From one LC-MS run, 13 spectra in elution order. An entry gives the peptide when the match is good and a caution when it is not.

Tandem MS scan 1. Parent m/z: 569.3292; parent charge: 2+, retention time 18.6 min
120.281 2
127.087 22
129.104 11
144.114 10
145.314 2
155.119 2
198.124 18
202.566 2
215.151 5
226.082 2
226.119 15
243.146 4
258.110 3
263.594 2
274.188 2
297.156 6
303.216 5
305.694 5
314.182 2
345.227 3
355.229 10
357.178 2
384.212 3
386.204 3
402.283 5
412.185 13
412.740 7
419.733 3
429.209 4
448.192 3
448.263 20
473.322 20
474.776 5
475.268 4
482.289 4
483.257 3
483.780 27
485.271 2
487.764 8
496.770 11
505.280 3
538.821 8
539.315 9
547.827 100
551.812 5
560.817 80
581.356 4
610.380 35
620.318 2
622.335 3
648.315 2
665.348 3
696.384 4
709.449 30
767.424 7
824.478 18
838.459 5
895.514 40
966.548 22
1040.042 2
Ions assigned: 129.104 -> y1-18 | 144.114 -> a1 | 215.151 -> a2 | 226.119 -> b2-17 | 243.146 -> b2 | 258.110 -> int(AAD) | 297.156 -> b3-17 | 303.216 -> y2 | 305.694 -> y5^2+ | 314.182 -> b3 | 355.229 -> y6^2+ | 357.178 -> int(AADV) | 402.283 -> y3 | 412.185 -> b4-17 | 412.740 -> y7^2+ | 429.209 -> b4 | 448.263 -> y8^2+ | 473.322 -> y4 | 474.776 -> y9-18^2+ | 475.268 -> y9-17^2+ | 483.780 -> y9^2+ | 487.764 -> b9-17^2+ | 560.817 -> prec-17^2+ | 610.380 -> y5 | 648.315 -> b6-17 | 665.348 -> b6 | 709.449 -> y6 | 824.478 -> y7 | 895.514 -> y8 | 966.548 -> y9
Peptide matches:
* K[+43.0058]AADVHAVRK (confidence 0.75)
* [+43.0058]-KAADVHAVRK (confidence 0.15)
The fragments leave the site open.

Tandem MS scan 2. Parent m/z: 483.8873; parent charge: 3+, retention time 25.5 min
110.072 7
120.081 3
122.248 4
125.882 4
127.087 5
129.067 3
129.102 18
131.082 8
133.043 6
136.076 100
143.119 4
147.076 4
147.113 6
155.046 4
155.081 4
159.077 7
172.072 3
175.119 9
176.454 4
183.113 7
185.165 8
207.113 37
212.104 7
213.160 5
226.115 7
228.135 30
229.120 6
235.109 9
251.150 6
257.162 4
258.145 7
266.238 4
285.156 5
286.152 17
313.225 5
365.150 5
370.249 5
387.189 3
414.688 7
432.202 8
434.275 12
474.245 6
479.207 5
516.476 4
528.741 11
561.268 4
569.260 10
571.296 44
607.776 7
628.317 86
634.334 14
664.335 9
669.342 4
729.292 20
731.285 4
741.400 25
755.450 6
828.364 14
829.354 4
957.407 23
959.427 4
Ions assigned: 110.072 -> imm H | 133.043 -> imm C(cam) | 136.076 -> imm Y | 175.119 -> y1 | 207.113 -> a2 | 235.109 -> b2 | 258.145 -> int(SAV) | 365.150 -> y5^2+ | 387.189 -> int(SAVE) | 414.688 -> y6^2+ | 432.202 -> y3 | 479.207 -> y7^2+ | 528.741 -> y8^2+ | 569.260 -> y4 | 607.776 -> y10^2+ | 729.292 -> y5 | 828.364 -> y6 | 957.407 -> y7
Peptide matches:
* YASAVEVC[+57.0215]HC[+57.0215]PR as its M+1 isotope (confidence 0.99)
Bond coverage: 8 of 11; Order taken from the database: Y1-A2, S3-A4, C10-P11

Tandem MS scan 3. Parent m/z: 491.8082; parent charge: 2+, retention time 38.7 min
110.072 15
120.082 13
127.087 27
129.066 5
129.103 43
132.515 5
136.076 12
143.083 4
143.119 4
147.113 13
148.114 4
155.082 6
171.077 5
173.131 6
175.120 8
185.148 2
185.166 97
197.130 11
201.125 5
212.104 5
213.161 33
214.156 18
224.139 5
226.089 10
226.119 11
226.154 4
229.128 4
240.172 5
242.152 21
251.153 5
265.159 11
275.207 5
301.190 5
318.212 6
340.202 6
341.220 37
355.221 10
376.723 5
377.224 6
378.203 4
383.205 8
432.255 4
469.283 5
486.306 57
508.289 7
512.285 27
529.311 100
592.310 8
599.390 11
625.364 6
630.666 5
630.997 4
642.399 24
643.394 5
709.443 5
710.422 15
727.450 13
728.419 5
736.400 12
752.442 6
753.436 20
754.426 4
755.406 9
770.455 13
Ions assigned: 129.103 -> y1-18 | 147.113 -> y1 | 185.166 -> a2 | 212.104 -> int(PN) | 213.161 -> b2 | 214.156 -> int(IQ-28) | 242.152 -> int(IQ) | 265.159 -> y4^2+ | 301.190 -> y2-17 | 318.212 -> y2 | 341.220 -> b3 | 383.205 -> int(PNK[+43.0058]) | 432.255 -> y3 | 512.285 -> y4-17 | 529.311 -> y4 | 625.364 -> y5-17 | 642.399 -> y5 | 753.436 -> y6-17 | 770.455 -> y6
Peptide matches:
* VIQIPNK[+43.0058]K (confidence 0.90)
Precursor mass error: +4.8 ppm; Bond coverage: 6 of 7; Order taken from the database: V1-I2

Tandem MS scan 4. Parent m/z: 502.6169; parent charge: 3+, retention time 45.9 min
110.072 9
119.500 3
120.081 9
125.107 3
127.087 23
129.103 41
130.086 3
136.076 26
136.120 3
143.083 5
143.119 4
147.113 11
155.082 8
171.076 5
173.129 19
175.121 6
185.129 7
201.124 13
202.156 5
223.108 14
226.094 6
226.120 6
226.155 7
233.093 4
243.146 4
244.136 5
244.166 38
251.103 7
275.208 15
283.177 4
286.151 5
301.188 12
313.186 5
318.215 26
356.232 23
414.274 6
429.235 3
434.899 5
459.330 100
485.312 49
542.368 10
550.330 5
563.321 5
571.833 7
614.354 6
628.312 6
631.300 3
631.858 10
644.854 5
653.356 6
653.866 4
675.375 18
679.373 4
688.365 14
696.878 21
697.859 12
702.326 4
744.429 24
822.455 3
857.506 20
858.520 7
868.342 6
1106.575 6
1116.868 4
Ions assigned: 129.103 -> a1 | 130.086 -> y1-17 | 136.076 -> imm Y | 147.113 -> y1 | 226.120 -> b2-18 | 226.155 -> y2-18 | 244.166 -> y2 | 356.232 -> int(NKL) | 414.274 -> y4 | 542.368 -> y5 | 550.330 -> y10^2+ | 631.858 -> y11^2+ | 675.375 -> y12^2+ | 744.429 -> y7 | 857.506 -> y8
Peptide matches:
* [+43.0058]-LSYNKLSDKGLPK (confidence 0.55)
* LSYNK[+43.0058]LSDKGLPK (confidence 0.25)
The fragments leave the site open.

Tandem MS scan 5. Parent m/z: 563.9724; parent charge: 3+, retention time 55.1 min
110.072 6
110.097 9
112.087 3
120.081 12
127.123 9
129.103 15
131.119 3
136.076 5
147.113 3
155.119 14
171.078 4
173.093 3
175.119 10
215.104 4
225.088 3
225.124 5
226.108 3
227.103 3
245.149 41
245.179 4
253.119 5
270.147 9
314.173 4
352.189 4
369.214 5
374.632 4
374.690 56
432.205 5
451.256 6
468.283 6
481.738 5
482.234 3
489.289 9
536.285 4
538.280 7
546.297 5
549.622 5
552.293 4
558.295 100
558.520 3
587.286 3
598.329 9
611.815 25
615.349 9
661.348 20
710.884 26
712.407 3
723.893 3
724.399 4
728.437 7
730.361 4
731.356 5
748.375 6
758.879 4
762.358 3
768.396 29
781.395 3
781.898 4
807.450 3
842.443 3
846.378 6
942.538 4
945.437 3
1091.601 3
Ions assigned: 112.087 -> imm R-17 | 120.081 -> imm F | 127.123 -> a1 | 155.119 -> b1 | 175.119 -> y1 | 215.104 -> int(DV) | 245.149 -> y4^2+ | 253.119 -> b2-17 | 270.147 -> b2 | 314.173 -> int(DVV) | 352.189 -> b3-17 | 369.214 -> b3 | 374.690 -> y7^2+ | 432.205 -> y8^2+ | 451.256 -> b4-17 | 468.283 -> b4 | 481.738 -> y9^2+ | 489.289 -> y4 | 538.280 -> y10^2+ | 558.295 -> prec-17^3+ | 587.286 -> y5-17 | 598.329 -> b5-17 | 611.815 -> y11^2+ | 615.349 -> b5 | 661.348 -> y12^2+ | 710.884 -> y13^2+ | 728.437 -> b6 | 730.361 -> y7-18 | 748.375 -> y7 | 768.396 -> y14^2+ | 846.378 -> y8-17 | 942.538 -> b8 | 945.437 -> y9-17
Peptide matches:
* [+26.0157]-KDVVFLVDGSDGTRR (confidence 0.90)
Precursor mass error: +6.4 ppm; Bond coverage: 10 of 14; Order taken from the database: G9-D11, G12-R14

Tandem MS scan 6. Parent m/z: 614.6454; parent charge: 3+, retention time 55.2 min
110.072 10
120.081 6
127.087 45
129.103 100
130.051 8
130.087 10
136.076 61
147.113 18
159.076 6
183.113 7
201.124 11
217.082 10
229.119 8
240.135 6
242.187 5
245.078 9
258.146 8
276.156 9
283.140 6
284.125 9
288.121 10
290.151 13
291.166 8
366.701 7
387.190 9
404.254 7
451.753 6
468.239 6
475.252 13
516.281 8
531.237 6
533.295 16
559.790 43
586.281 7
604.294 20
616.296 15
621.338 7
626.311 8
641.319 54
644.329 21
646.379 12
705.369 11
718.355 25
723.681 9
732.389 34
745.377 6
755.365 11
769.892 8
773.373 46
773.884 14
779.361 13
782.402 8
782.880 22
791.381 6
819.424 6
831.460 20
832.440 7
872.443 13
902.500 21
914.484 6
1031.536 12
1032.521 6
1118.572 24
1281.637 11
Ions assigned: 136.076 -> imm Y | 586.281 -> y5-18 | 604.294 -> y5 | 616.296 -> b6 | 779.361 -> b7 | 791.381 -> b14^2+ | 831.460 -> y7
Peptide matches:
* KDVDSAYMTKVDLDAK[+43.0058] (confidence 0.20)
* KDVDSAYMTK[+43.0058]VDLDAK (confidence 0.10)
The fragments leave the site open.

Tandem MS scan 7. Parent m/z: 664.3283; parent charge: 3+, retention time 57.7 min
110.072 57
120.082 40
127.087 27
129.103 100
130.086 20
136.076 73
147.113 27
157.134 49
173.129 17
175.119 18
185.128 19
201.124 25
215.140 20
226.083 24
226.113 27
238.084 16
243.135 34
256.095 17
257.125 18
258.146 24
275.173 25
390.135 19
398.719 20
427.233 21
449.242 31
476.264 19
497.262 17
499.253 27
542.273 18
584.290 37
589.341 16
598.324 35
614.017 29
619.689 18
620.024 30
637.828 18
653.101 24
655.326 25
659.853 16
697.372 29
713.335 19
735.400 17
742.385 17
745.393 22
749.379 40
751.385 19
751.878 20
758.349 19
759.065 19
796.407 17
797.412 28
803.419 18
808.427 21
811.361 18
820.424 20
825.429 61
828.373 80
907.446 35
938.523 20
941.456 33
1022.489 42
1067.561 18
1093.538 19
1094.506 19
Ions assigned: 110.072 -> imm H | 120.082 -> imm F | 175.119 -> y1 | 476.264 -> y4 | 589.341 -> y5 | 749.379 -> y6 | 758.349 -> b14^2+ | 797.412 -> b7 | 820.424 -> y7 | 907.446 -> y8 | 1022.489 -> y9
Peptide matches:
* HGRIFAN[+0.9840]TADSAC[+57.0215]LLGMR (confidence 0.50)
* HGRIFANTADSAC[+57.0215]LLGMR as its M+1 isotope (confidence 0.40)
A deamidated peptide is hard to tell from a heavier isotope of the unmodified one.

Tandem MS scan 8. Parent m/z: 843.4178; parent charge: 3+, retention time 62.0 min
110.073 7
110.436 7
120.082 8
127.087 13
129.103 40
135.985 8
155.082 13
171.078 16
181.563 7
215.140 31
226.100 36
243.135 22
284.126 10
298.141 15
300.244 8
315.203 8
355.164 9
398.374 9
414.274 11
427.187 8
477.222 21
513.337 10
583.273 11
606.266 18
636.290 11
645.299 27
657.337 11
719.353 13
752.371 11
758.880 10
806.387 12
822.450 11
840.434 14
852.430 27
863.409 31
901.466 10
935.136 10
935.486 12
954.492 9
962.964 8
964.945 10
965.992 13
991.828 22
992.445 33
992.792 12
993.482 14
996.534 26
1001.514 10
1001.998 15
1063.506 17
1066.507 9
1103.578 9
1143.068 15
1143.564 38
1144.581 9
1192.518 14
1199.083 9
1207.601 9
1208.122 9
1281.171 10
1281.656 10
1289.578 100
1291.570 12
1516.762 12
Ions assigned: 127.087 -> int(GP-28) | 155.082 -> int(GP) | 215.140 -> a2 | 243.135 -> b2 | 284.126 -> int(EGP) | 298.141 -> int(PEA) | 315.203 -> int(SVK) | 355.164 -> int(GPEA) | 414.274 -> int(VSVK) | 427.187 -> int(PEAE) | 477.222 -> y5 | 606.266 -> y6 | 636.290 -> y13-18^2+ | 645.299 -> y13^2+ | 719.353 -> y7 | 758.880 -> y15^2+ | 806.387 -> y8 | 852.430 -> b17-18^2+ | 863.409 -> y9 | 901.466 -> y18^2+ | 965.992 -> y19^2+ | 992.445 -> y10 | 993.482 -> b10-18 | 1001.514 -> y20^2+ | 1063.506 -> y11 | 1143.068 -> y23^2+ | 1143.564 -> y23^2+ isotope | 1192.518 -> y12 | 1199.083 -> y24-17^2+ | 1207.601 -> y24^2+ | 1289.578 -> y13 | 1516.762 -> y15
Peptide matches:
* LEGPEAEVSVKVPEAEGSIEGGGMR as its M+1 isotope (confidence 0.50)
* IEGPEAEVSVKVPEAEGSIEGGGMR as its M+1 isotope (confidence 0.50)
Leucine and isoleucine cannot be told apart here.

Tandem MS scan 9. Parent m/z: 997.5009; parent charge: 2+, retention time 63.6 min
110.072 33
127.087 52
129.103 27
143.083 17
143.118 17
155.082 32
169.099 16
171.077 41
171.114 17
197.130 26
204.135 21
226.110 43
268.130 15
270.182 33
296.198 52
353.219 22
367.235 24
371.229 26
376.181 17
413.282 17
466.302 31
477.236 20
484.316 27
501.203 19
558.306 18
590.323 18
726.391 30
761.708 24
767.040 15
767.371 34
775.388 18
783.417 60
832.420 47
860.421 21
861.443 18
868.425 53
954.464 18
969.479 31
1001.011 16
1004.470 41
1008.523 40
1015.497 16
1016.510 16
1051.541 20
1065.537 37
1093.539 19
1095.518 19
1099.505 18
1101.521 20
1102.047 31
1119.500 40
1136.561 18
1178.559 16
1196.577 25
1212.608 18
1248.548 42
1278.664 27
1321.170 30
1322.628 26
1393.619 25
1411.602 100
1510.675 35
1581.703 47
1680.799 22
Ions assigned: 129.103 -> y1-18 | 197.130 -> b2-18 | 204.135 -> y2 | 270.182 -> int(VVA) | 296.198 -> b3-18 | 371.229 -> int(TVVA) | 376.181 -> y4 | 413.282 -> b4 | 466.302 -> b5-18 | 477.236 -> y5 | 484.316 -> b5 | 590.323 -> y6 | 775.388 -> y8 | 832.420 -> y9 | 1004.470 -> y11 | 1119.500 -> y12 | 1248.548 -> y13 | 1393.619 -> y14-18 | 1411.602 -> y14 | 1510.675 -> y15 | 1581.703 -> y16 | 1680.799 -> y17
Peptide matches:
* ITVVAVYEDGDGGQLTGN[+0.9840]GK (confidence 0.85)
Precursor mass error: +11.6 ppm; Bond coverage: 13 of 19; Order taken from the database: I1-V3, G10-D11, G13-Q14, G17-N18, G19-K20

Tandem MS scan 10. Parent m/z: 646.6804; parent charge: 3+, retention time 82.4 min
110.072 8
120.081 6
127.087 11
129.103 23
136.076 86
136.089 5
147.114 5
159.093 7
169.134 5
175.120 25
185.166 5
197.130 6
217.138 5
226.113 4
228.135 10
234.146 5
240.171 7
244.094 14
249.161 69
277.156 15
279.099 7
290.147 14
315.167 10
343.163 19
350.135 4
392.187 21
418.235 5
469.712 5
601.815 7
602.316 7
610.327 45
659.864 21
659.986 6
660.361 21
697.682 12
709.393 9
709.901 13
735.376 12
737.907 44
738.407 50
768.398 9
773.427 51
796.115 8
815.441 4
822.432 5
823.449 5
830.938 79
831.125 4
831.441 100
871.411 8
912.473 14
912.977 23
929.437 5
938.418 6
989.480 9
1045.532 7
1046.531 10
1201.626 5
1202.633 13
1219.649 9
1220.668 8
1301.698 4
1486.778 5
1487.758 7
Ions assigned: 120.081 -> imm F | 136.076 -> imm Y | 169.134 -> int(VP-28) | 175.120 -> y1 | 197.130 -> int(VP) | 228.135 -> int(AGV) | 244.094 -> int(DAG) | 249.161 -> a2 | 277.156 -> b2 | 279.099 -> int(YD) | 290.147 -> y2 | 343.163 -> int(DAGV) | 350.135 -> int(YDA) | 392.187 -> b3 | 601.815 -> y10-17^2+ | 602.316 -> y10-17^2+ isotope | 610.327 -> y10^2+ | 659.864 -> y11^2+ | 660.361 -> y11^2+ isotope | 709.393 -> y12^2+ | 709.901 -> y12^2+ isotope | 737.907 -> y13^2+ | 738.407 -> y13^2+ isotope | 773.427 -> y14^2+ | 815.441 -> b8 | 822.432 -> y15-17^2+ | 830.938 -> y15^2+ | 831.441 -> y15^2+ isotope | 912.473 -> y16^2+ | 912.977 -> y16^2+ isotope | 1201.626 -> y10-18 | 1202.633 -> y10-17 | 1219.649 -> y10 | 1301.698 -> y11-17
Peptide matches:
* LYDAGVVPVFLTSREDR as its M+1 isotope (confidence 0.99)
Bond coverage: 10 of 16; Order taken from the database: V9-E15

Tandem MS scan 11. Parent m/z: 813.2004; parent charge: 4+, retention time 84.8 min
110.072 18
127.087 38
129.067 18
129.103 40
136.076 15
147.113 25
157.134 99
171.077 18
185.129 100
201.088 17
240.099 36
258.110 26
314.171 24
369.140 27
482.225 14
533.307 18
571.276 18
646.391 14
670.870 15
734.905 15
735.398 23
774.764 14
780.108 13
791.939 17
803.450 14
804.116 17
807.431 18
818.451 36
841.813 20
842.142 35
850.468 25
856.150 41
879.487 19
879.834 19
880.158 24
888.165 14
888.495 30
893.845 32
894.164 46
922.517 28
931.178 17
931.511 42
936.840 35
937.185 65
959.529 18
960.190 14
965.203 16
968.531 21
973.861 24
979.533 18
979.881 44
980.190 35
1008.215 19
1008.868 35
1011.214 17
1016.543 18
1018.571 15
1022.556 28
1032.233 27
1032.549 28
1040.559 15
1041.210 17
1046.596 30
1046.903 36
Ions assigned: 110.072 -> imm H | 129.103 -> y1-18 | 147.113 -> y1 | 157.134 -> a2 | 185.129 -> b2 | 314.171 -> b3 | 533.307 -> y4 | 571.276 -> b5 | 646.391 -> y5 | 734.905 -> y25^4+ | 780.108 -> y20^3+ | 818.451 -> y21^3+ | 856.150 -> y22^3+ | 893.845 -> y23^3+ | 936.840 -> y24^3+ | 979.533 -> y25^3+ | 1022.556 -> y26^3+
Peptide matches:
* LAEQELLDATERVQLLHTQNTSLINTK[+43.0058]K (confidence 0.25)

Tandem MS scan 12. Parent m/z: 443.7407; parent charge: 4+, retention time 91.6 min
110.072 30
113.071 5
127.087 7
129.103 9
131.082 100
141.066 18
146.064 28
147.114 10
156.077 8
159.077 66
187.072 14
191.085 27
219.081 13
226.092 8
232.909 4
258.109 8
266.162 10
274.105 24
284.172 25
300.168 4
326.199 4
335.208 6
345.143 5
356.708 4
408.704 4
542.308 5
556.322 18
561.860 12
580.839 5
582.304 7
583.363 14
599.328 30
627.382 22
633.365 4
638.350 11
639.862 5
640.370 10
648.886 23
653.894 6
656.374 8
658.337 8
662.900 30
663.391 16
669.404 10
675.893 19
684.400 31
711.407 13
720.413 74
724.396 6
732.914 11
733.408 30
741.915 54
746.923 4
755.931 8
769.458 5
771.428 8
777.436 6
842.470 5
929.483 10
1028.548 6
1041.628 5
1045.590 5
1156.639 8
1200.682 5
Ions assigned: 110.072 -> imm H | 129.103 -> y1-18 | 147.114 -> y1 | 191.085 -> a2 | 219.081 -> b2 | 258.109 -> int(ADA) | 266.162 -> y2-18 | 274.105 -> int(SAD) | 284.172 -> y2 | 300.168 -> y5^2+ | 345.143 -> int(SADA) | 356.708 -> y6^2+ | 542.308 -> y4 | 582.304 -> y5-17 | 583.363 -> y10^2+ | 599.328 -> y5 | 640.370 -> y11-17^2+ | 648.886 -> y11^2+ | 675.893 -> y12-17^2+ | 684.400 -> y12^2+ | 732.914 -> y13-18^2+ | 733.408 -> y13-17^2+ | 741.915 -> y13^2+ | 777.436 -> y14^2+
Peptide matches:
* MSADAMLRALLGSK[+43.0058]HK (confidence 0.85)
Precursor mass error: +5.9 ppm; Bond coverage: 10 of 15; Order taken from the database: M1-S2, L7-L10, S13-K14

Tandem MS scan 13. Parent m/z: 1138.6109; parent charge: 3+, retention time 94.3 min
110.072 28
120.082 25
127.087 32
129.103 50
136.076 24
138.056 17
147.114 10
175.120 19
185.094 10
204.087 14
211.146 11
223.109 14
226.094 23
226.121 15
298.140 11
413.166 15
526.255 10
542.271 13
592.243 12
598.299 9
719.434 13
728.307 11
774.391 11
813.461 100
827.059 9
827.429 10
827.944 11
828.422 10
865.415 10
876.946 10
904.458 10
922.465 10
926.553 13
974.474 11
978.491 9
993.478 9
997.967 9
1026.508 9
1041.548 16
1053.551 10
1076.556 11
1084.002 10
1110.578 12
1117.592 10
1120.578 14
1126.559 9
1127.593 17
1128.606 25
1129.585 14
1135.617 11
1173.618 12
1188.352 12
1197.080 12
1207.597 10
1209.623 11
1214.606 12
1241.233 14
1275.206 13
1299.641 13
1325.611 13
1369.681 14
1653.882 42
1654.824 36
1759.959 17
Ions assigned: 136.076 -> imm Y | 175.120 -> y1 | 298.140 -> int(PEA) | 413.166 -> int(PEAD) | 526.255 -> int(PEADL) | 774.391 -> b15^2+ | 813.461 -> y8 | 827.429 -> y16^2+ | 828.422 -> b9 | 876.946 -> y17^2+ | 926.553 -> y9 | 1110.578 -> y11-18 | 1120.578 -> y21-17^2+ | 1128.606 -> y11 | 1759.959 -> b17
Peptide matches:
* SDGVTTGPITVKDYIIVPEADLSDIPGGQVTVR as its M+1 isotope (confidence 0.90)
Bond coverage: 8 of 32; Order taken from the database: S1-I9, T10-I15, P18-L22, S23-D24, P26-V32

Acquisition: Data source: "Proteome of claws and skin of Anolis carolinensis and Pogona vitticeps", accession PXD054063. The study's record names Anolis carolinensis and Pogona vitticeps. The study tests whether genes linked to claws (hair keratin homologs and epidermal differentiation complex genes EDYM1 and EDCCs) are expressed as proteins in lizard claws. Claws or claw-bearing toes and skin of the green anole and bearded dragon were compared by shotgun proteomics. Experimental condition: material: back skin. The proteins had been digested by trypsin. These are HCD spectra acquired on Orbitrap Exploris 480.